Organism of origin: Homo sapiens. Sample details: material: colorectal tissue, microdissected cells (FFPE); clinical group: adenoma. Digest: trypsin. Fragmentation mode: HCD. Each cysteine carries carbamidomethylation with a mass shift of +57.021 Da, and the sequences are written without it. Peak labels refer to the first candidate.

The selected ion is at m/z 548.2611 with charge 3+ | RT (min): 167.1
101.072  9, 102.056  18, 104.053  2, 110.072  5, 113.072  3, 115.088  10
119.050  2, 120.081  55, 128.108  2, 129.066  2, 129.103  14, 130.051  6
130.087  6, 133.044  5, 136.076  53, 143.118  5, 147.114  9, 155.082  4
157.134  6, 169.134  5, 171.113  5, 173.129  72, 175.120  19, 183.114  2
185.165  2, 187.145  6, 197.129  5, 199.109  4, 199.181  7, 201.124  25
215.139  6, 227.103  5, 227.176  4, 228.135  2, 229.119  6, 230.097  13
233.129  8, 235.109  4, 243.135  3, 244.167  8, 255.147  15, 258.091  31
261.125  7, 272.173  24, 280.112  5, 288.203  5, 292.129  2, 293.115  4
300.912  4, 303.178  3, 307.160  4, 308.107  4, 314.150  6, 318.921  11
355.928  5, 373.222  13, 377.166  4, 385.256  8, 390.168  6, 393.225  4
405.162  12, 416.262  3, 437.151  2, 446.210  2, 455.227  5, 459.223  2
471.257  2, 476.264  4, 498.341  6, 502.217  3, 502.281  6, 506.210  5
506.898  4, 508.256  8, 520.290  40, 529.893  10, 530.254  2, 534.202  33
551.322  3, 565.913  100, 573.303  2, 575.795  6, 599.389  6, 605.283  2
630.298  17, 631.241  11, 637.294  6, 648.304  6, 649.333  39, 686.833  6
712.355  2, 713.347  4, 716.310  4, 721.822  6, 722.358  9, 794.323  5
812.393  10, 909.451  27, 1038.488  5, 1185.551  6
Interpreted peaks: 175.120 -> y1 +R, 272.173 -> y2 +P, 373.222 -> y3 +T, 520.290 -> y4 +F, 649.333 -> y5 +E, 812.393 -> y6 +Y, 909.451 -> y7 +P, 455.227 -> y7(2+), 1038.488 -> y8 +E, 1185.551 -> y9 +F, 721.822 -> y11(2+) +PC, 201.124 -> b2 +SL, 605.283 -> b5 +PCF, 255.147 -> y2-NH3, 502.281 -> y4-H2O, 183.114 -> b2-H2O, 716.310 -> b6-H2O, 173.129 -> a2, 171.113 -> int. TP-CO, 199.109 -> int. TP, 227.103 -> int. EP, 230.097 -> int. PC-CO, 233.129 -> int. PY-CO, 258.091 -> int. PC, 261.125 -> int. PY, 280.112 -> int. CF-CO, 293.115 -> int. YE, 308.107 -> int. CF, 390.168 -> int. EPY, 405.162 -> int. PCF, 437.151 -> int. CFE, 534.202 -> int. PCFE, 794.323 -> int. PCFEPY, 102.056 -> imm E, 120.081 -> imm F, 133.044 -> imm C(cam), 136.076 -> imm Y
Match: SLPCFEPYEFTPR
ID confidence: 99%
PTMs: only the fixed ones | Formula: C76H107N17O22S | Calculated monoisotopic mass: 1641.7497 Da | Precursor error: +7.1 ppm | Intensity explained: 58% | Protein: DNA-directed RNA polymerase I subunit RPA1 (POLR1A, O95602) | Location: 934-946 | Protein's organism: Homo sapiens | Observed mass: 1641.761 Da